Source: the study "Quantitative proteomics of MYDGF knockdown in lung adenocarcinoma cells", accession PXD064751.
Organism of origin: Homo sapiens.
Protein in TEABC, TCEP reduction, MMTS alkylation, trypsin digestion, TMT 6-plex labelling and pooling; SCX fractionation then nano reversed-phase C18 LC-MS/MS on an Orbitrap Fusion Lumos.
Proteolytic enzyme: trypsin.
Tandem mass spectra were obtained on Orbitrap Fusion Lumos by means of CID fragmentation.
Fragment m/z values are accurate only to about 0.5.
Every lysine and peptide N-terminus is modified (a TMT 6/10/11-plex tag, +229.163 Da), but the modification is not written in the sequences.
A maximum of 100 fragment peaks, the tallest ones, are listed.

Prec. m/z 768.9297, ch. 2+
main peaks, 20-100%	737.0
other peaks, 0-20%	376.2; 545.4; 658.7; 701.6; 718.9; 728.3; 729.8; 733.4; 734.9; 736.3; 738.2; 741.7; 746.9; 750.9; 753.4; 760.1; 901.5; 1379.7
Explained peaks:
- 545.4: b3
- 760.1: p-H2O++
- 901.5: b6
Top candidate: NNSLNELM(ox)K (good)
Modified residues: oxidation on M8 | Monoisotopic mass: 1535.8383 Da | Error: +4.2 ppm | Matched intensity: 5% | Bonds covered: 2 of 8 | Species: Homo sapiens | Residues whose order the peaks leave open: N1-S3, L4-E6, L7-K9